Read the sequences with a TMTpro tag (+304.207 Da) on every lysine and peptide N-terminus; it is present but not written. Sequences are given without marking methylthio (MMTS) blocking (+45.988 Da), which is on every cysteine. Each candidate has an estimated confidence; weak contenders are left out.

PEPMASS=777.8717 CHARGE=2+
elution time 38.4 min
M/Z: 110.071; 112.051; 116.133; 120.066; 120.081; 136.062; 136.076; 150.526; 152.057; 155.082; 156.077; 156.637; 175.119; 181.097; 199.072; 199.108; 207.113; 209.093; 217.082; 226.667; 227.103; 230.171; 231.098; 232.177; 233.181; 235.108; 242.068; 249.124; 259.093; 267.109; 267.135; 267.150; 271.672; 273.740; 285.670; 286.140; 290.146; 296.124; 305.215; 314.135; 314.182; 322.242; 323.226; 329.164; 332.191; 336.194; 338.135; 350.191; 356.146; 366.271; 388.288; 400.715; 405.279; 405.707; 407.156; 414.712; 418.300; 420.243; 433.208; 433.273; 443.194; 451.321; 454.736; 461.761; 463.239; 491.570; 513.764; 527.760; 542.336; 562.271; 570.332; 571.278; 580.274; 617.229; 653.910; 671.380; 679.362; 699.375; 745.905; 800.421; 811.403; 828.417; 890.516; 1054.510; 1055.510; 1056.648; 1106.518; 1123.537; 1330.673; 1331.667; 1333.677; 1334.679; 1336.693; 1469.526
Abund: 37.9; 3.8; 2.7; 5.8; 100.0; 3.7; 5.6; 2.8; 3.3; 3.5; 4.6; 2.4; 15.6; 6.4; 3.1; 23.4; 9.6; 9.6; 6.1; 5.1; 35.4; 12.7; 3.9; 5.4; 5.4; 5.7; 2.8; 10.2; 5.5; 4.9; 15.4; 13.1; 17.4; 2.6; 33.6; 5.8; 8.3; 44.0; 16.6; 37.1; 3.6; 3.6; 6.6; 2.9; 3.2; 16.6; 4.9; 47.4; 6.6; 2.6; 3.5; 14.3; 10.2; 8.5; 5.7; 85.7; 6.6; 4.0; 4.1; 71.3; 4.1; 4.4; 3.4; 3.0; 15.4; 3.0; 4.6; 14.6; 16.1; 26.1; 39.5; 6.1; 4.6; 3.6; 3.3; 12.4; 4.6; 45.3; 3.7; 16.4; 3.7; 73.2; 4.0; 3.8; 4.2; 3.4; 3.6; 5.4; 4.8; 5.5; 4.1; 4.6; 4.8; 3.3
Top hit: QHEEPESFFT
Reliability: 99%
Chemical formula: C64[13C]7H100N14[15N]2O23 | Matched intensity: 61% | Bond coverage: 9 of 9 | Cleavage: one end was not made by the enzyme | Stretches of unproven order: none
Interpreted peaks:
- imm H, 110.071
- y1, 120.066
- imm F, 120.081
- internal ES-H2O, 199.072
- internal EP-CO, 199.108
- internal SF-CO, 207.113
- internal EP-H2O, 209.093
- internal ES, 217.082
- internal EP, 227.103
- internal EE-CO, 231.098
- internal SF, 235.108
- y2-H2O, 249.124
- internal EE, 259.093
- internal HE, 267.109
- y2, 267.135
- internal PES-H2O, 296.124
- intact tag, 305.215
- internal PES, 314.135
- internal EEP-H2O, 338.135
- internal EEP, 356.146
- a1, 405.279
- b1, 433.273
- b5++, 463.239
- b6++, 527.760
- a2, 542.336
- b7-H2O++, 562.271
- b2, 570.332
- b7++, 571.278
- a3, 671.380
- b3, 699.375
- a4, 800.421
- b4, 828.417
- b6, 1054.510
- b6 isotope, 1055.510
- b7-H2O, 1123.537

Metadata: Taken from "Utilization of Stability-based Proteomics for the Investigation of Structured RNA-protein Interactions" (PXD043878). Source organism: Homo sapiens. Sample conditions: strain: LNCaP; material: nuclear lysate. Protease: trypsin. Fragmentation was carried out by HCD, with Orbitrap Exploris 480 as the instrument.